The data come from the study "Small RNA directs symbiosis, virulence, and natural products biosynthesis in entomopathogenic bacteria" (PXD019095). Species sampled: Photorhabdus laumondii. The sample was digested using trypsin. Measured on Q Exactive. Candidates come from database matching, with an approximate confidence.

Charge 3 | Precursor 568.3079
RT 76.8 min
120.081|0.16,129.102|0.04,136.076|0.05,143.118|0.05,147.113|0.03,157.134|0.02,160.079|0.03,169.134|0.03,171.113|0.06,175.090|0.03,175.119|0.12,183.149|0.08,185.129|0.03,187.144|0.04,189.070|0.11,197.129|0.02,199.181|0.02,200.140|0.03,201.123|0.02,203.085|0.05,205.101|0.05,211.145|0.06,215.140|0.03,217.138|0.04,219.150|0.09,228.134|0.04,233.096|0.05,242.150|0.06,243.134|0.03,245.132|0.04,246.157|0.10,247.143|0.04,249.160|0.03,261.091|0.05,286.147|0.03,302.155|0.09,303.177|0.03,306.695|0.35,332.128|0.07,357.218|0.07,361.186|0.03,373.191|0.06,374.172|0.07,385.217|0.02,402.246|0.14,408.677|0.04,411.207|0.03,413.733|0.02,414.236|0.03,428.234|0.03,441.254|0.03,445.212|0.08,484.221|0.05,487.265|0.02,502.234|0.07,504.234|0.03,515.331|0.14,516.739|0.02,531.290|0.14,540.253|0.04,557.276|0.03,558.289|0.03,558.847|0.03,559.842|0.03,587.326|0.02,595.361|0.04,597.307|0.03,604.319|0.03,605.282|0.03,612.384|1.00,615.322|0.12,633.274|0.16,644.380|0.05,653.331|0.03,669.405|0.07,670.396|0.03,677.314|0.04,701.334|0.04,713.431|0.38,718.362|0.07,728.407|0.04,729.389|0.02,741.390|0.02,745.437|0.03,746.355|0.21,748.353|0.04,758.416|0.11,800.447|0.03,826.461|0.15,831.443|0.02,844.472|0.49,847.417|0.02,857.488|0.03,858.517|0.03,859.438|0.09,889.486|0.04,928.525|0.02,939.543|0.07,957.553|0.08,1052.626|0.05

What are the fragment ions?
175.12,y1
303.18,y2
402.25,y3
515.33,y4
612.38,y5
306.70,y5++
713.43,y6
357.22,y6++
844.47,y7
957.55,y8
189.07,b2
302.16,b3
373.19,b4
504.23,b5
633.27,b6
746.36,b7
859.44,b8
385.22,y3-NH3
595.36,y5-NH3
826.46,y7-H2O
413.73,y7-H2O++
939.54,y8-H2O
1052.63,y9-H2O
605.28,a6
718.36,a7
831.44,a8
143.12,int GL-CO
157.13,int LA-CO
171.11,int GL
175.09,int AM-CO
183.15,int PL-CO
185.13,int LA
200.14,int VQ-CO
203.09,int AM
205.10,int MT-CO
211.15,int PL
215.14,int EL-CO
217.14,int IM-CO
228.13,int VQ
233.10,int MT
242.15,int GLA
243.13,int EL
245.13,int IM
261.09,int ME
332.13,int AME
374.17,int MEL
445.21,int LAME
487.27,int MELI

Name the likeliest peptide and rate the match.
MGLAMELIMTPLVQR, probability 99%

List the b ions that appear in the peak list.
b2, b3, b4, b5, b6, b7 and b8.

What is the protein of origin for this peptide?
Phosphoribulokinase (GPY51_12230, A0A6L9JNC3), residues 267 to 281.

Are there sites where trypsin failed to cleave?
None were missed.